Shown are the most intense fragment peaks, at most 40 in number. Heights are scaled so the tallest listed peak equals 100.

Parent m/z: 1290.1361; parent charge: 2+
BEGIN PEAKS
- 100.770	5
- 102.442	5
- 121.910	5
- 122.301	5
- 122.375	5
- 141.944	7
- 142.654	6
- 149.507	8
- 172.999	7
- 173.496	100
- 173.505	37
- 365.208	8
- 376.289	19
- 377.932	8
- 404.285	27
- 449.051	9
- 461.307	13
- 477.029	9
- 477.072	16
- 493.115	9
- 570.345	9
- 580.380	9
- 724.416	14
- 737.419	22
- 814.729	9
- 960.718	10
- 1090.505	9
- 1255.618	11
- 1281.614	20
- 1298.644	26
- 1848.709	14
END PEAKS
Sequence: (tmtpro)-VGFEWNEDGAGTNSSPGVQPAR
Confidence in the match: probable
Modified residues: a TMTpro tag on the N-terminus | Molecular formula: C105[13C]7H168N30[15N]2O38 | Calculated monoisotopic mass: 2578.2373 Da | Error: +7.9 ppm | Bond coverage: 6 of 21 | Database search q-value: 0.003 | Taxon: Bos taurus | Neutral mass: 2578.258 Da | Order not fixed by the main ion series: F3-E4, W5-D8, G9-S15, P16-G17, V18-R22
Ion assignments:
BEGIN PEAKS
- 100.770	5 ?
- 102.442	5 ?
- 121.910	5 ?
- 122.301	5 ?
- 122.375	5 ?
- 141.944	7 ?
- 142.654	6 ?
- 149.507	8 ?
- 172.999	7 ?
- 173.496	100 ?
- 173.505	37 ?
- 365.208	8 ?
- 376.289	19 a1
- 377.932	8 ?
- 404.285	27 b1
- 449.051	9 ?
- 461.307	13 b2
- 477.029	9 ?
- 477.072	16 ?
- 493.115	9 ?
- 570.345	9 y5
- 580.380	9 a3
- 724.416	14 y7
- 737.419	22 b4
- 814.729	9 ?
- 960.718	10 ?
- 1090.505	9 ?
- 1255.618	11 ?
- 1281.614	20 b8
- 1298.644	26 y14
- 1848.709	14 ?
END PEAKS

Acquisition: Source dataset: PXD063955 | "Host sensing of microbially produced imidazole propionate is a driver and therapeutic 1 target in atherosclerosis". The sample originates from Mus musculus. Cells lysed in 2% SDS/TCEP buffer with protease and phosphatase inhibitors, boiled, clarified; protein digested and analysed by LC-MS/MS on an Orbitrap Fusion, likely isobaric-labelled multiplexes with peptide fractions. The digesting enzyme was trypsin. Fragmentation: HCD; instrument: Orbitrap Fusion.